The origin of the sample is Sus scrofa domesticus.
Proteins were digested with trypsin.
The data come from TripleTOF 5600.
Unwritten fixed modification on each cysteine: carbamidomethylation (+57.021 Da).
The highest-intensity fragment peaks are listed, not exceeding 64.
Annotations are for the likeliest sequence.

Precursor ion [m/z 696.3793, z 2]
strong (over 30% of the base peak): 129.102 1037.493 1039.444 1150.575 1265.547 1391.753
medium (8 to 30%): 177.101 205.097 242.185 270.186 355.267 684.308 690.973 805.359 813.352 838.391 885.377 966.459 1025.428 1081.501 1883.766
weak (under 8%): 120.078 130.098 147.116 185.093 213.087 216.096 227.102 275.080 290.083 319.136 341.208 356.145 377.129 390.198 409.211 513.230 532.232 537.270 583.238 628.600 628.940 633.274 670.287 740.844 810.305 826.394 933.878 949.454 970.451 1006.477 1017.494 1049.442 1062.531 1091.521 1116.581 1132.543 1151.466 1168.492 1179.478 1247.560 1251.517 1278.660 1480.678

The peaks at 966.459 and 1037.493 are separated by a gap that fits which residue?
The gap is 71.034, which matches alanine (A), residue mass 71.037.

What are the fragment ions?
390.20 y3
537.27 y4
838.39 y7
966.46 y8
1037.49 y9
1150.58 y10
1278.66 y11
242.19 b2
355.27 b3
129.10 y1-H2O
1132.54 y10-H2O
1391.75 p

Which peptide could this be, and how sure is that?
* LKIAQETAFNEK, high, 99%

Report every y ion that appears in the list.
y3, y4, y7, y8, y9, y10 and y11.

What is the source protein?
Testis specific 10 (TSGA10, A0A8D1HWX1), residues 320 to 331.

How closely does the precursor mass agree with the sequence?
We calculate m/z 696.3801, so the error is -1.1 ppm.